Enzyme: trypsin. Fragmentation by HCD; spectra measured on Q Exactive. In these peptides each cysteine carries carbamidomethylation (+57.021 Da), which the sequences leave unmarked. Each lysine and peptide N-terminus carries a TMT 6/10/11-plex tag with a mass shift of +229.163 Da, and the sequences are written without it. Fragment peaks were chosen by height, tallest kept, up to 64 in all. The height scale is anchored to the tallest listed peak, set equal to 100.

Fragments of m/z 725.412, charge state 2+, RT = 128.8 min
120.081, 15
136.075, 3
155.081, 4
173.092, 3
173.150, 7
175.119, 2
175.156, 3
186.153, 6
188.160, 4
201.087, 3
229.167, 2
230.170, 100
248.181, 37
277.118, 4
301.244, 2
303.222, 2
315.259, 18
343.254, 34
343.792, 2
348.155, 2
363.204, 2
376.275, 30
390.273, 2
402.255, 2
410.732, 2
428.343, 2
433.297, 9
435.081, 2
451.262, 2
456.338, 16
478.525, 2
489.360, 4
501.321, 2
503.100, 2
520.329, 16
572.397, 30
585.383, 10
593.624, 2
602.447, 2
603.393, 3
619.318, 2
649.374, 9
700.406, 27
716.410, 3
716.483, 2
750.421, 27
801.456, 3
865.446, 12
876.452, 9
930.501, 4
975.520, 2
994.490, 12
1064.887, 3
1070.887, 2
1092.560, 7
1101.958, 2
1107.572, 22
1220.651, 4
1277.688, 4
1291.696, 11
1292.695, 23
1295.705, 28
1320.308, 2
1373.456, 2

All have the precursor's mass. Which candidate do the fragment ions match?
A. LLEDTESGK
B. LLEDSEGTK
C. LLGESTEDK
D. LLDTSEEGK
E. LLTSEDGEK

A, LLEDTESGK. Matched b and y ions by option: 14 for A, 9 for B, 5 for C, 6 for D and 5 for E.

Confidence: near certain
Peak labels:
mz,ion
230.170,intact tag
343.254,b1
376.275,y1
700.406,b4
750.421,y5
1107.572,y8
315.259,a1
456.338,b2
520.329,y3
865.446,y6
994.490,y7
585.383,b3
433.297,y2
649.374,y4
930.501,b6
716.410,p-H2O^2+
801.456,b5
428.343,a2